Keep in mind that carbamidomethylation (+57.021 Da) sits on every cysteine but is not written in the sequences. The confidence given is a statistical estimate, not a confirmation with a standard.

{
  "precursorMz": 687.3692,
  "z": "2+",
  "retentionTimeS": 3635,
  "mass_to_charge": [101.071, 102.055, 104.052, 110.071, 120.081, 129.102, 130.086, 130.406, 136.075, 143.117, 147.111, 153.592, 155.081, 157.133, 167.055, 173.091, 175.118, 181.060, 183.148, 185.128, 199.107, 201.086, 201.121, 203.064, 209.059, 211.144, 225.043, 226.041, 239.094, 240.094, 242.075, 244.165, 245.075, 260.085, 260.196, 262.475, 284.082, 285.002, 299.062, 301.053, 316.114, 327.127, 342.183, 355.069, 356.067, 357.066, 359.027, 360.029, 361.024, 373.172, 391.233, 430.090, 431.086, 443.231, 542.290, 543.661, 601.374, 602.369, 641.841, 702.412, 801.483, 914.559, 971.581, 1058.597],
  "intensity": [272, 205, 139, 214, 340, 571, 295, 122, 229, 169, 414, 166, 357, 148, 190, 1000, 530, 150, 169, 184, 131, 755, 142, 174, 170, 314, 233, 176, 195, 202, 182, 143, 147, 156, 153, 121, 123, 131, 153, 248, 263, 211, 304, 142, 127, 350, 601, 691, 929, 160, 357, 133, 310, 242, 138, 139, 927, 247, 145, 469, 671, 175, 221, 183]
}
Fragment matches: 173.091: a2, 601.374: y5, 201.086: b2, 801.483: y7, 129.102: y1-H2O, 702.412: y6, 147.111: y1, 391.233: y3, 342.183: PIM internal, 130.086: y1-NH3, 316.114: b3, 443.231: TPIM internal, 971.581: y9, 102.055: imm. E, 242.075: DSG-H2O internal, 914.559: y8, 260.085: DSG internal, 260.196: y2, 104.052: imm. M
Peptide: AEDSGIVTPIMIK
Reliability: 0.99
Not ruled out: none in contention
Modifications: none
Theoretical neutral mass: 1372.7272 Da
Precursor error: -2.4 ppm
Intensity explained: 42%
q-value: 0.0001
Protein match: D-xylulose 5-phosphate/D-fructose 6-phosphate phosphoketolase (NITMOv2_3892, A0A0K2GHE8)
Order taken from the database: A1-E2, P9-I10

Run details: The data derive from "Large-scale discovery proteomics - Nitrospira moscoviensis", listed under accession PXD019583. Sample from Nitrospira moscoviensis. Experimental condition: run type: fraction series; strain: M-1; genome: NZ_CP011801.1; material: cells; medium: NOB mineral salts medium with nitrite; setting: membrane bioreactor, steady state; extract: soluble protein fraction, high pH reversed-phase fractionated; fraction: high pH fraction 4. Enzyme used for proteolysis: trypsin. Acquisition instrument: Q Exactive.